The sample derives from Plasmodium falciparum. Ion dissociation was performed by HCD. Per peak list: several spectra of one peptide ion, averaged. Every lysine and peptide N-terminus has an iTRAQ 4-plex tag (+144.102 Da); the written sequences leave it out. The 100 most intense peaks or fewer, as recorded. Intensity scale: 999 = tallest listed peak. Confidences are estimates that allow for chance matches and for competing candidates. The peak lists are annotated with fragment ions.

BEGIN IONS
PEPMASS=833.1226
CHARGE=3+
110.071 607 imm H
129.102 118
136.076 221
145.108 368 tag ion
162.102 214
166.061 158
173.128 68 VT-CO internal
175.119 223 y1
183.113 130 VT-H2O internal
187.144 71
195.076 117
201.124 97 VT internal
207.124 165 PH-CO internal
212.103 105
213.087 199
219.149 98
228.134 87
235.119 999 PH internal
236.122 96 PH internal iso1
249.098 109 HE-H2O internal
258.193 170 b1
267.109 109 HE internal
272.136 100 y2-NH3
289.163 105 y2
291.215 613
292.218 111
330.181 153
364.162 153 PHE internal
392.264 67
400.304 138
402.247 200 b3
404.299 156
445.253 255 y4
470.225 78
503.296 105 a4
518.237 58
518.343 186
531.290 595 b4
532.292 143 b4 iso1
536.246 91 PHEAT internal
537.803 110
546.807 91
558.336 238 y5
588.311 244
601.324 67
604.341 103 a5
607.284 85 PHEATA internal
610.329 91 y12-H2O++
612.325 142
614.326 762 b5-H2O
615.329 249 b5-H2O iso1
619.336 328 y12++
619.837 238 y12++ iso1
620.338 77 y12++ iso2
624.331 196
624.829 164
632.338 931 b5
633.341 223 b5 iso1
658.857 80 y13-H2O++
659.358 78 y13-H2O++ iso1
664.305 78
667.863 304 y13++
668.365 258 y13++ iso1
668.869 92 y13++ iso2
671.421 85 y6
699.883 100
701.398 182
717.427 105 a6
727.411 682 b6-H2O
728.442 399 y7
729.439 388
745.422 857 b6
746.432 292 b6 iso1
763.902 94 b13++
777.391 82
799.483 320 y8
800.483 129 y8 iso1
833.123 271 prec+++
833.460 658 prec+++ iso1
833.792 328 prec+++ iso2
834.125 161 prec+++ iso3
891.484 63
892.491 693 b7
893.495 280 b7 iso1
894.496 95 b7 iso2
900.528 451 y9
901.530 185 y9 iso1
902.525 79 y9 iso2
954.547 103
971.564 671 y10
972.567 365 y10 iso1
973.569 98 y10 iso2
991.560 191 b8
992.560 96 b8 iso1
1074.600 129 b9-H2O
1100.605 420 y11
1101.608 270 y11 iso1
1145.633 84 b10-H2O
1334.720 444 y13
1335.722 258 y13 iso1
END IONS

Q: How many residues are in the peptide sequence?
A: Number of residues: 23.

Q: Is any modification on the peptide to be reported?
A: None.

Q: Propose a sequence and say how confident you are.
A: ISGETIFVTAPHEATAGIIGVNR
Posterior probability: 0.99

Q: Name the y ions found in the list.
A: y1, y2, y4, y5, y6, y7, y8, y9, y10, y11, y12 and y13.

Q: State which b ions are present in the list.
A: b1, b3, b4, b5, b6, b7, b8 and b13.

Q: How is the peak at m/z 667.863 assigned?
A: It is y13++ at m/z 667.863: the last 13 residues (PHEATAGIIGVNR), charge 2+.